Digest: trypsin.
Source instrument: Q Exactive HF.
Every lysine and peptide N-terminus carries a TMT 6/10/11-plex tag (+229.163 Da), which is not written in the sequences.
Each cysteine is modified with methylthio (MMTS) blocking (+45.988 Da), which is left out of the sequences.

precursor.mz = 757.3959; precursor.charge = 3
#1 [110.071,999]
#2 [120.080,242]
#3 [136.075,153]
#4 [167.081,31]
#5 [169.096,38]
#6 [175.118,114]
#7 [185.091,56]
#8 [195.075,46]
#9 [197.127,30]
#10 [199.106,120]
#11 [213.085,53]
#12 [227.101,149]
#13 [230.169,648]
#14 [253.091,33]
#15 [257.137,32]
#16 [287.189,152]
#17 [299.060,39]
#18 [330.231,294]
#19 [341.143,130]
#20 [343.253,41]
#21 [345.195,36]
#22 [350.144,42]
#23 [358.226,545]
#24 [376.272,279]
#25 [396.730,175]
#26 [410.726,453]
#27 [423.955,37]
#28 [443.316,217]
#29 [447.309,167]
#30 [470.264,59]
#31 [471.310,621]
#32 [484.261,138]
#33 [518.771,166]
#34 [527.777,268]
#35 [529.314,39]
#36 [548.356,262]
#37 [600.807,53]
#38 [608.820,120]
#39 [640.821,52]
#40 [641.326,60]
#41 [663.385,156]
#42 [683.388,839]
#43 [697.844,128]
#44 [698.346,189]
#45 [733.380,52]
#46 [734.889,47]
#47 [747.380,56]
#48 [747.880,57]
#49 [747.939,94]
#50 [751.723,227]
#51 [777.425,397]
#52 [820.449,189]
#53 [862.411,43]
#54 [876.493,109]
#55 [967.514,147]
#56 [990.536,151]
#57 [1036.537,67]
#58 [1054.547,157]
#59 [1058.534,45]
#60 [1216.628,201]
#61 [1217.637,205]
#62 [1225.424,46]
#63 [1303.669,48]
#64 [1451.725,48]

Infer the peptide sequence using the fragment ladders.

Precursor m/z = 757.3959, charge = 3+, neutral mass = 2269.166 Da.

y series, read from the C-terminus, beginning at water plus a proton (19.018):
y1 376.272: +357.254 = K(+229.16)
y2 447.309: +71.037 = A
y3 548.356: +101.047 = T
y4 663.385: +115.029 = D
y5 777.425: +114.040 = N
y6 876.493: +99.068 = V
y7 990.536: +114.043 = N
y9 1216.628: +226.092 = a mass that would fit E + P
y10 1303.669: +87.041 = S
Last y -> MH+ (whole peptide): 966.50 = residues not identified by this step

b series from the N-terminal end, starting value H+ (1.007):
b1 287.189: +286.182 = G with the terminal +229.16
b2 358.226: +71.037 = A
b3 471.310: +113.084 = L/I
b5 683.388: +212.078 = a mass that would fit D + P
b6 820.449: +137.061 = H
b7 967.514: +147.065 = F
b8 1054.547: +87.033 = S

What the steps support is GAL(212.078 Da)HFS(226.092 Da)NVNDTAK; they leave the rest open. L stands for leucine or isoleucine, which have the same mass.

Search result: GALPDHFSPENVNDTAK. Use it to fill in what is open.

PD accounts for the 212.078 gap (calc. 212.080).
PE accounts for the 226.092 gap (calc. 226.095).
The whole peptide comes to 2269.174 Da, against 2269.166 measured.

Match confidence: firm, 99%
Matched peaks:
* 110.07 = imm H
* 120.08 = imm F
* 167.08 = int(SP-H2O)
* 185.09 = int(SP)
* 199.11 = int(PE-CO)
* 213.09 = int(PD)
* 227.10 = int(PE)
* 230.17 = tag ion
* 253.09 = int(DH)
* 287.19 = b1
* 330.23 = a2
* 341.14 = int(PEN)
* 350.14 = int(PDH)
* 358.23 = b2
* 376.27 = y1
* 410.73 = b6 2+
* 443.32 = a3
* 447.31 = y2
* 471.31 = b3
* 484.26 = b7 2+
* 518.77 = b8-H2O 2+
* 527.78 = b8 2+
* 548.36 = y3
* 608.82 = y9 2+
* 640.82 = b10 2+
* 641.33 = b10 2+ isotope
* 663.39 = y4
* 683.39 = b5
* 697.84 = b11 2+
* 698.35 = b11 2+ isotope
* 747.38 = b12 2+
* 747.88 = b12 2+ isotope
* 751.72 = prec-NH3 3+
* 777.43 = y5
* 820.45 = b6
* 876.49 = y6
* 967.51 = b7
* 990.54 = y7
* 1036.54 = b8-H2O
* 1054.55 = b8
* 1216.63 = y9
* 1217.64 = y9 isotope
* 1303.67 = y10